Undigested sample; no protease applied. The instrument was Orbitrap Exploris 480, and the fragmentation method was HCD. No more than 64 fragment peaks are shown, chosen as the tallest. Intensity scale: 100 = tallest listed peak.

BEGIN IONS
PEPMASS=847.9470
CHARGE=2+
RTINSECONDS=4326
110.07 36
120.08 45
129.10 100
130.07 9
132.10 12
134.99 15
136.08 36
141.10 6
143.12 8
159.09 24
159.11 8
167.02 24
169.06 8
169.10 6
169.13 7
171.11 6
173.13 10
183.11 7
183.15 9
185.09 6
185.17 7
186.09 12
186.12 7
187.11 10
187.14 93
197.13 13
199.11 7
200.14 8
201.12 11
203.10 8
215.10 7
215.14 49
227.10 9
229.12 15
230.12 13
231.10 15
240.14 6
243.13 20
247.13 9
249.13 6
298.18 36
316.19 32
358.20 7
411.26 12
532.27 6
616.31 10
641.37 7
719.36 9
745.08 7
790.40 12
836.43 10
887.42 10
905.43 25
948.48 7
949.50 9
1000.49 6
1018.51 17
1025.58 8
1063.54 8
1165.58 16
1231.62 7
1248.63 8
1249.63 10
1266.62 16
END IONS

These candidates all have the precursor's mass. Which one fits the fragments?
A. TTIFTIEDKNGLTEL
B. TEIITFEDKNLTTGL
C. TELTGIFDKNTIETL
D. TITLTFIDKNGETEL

D: TITLTFIDKNGETEL. Per candidate, the matched b and y ions number 4 for A, 2 for B, 2 for C and 8 for D.

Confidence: confident
Fragment annotation: 120.08 is imm(F), 132.10 is y1, 187.14 is a2, 197.13 is b2-18, 201.12 is int. ID-28, 203.10 is int. ET-28, 215.14 is b2, 229.12 is int. ID, 231.10 is int. ET, 243.13 is y2-18, 249.13 is int. TF, 298.18 is b3-18, 316.19 is b3, 411.26 is b4-18, 790.40 is y7, 887.42 is y8-18, 905.43 is y8, 1000.49 is y9-18, 1018.51 is y9, 1165.58 is y10, 1266.62 is y11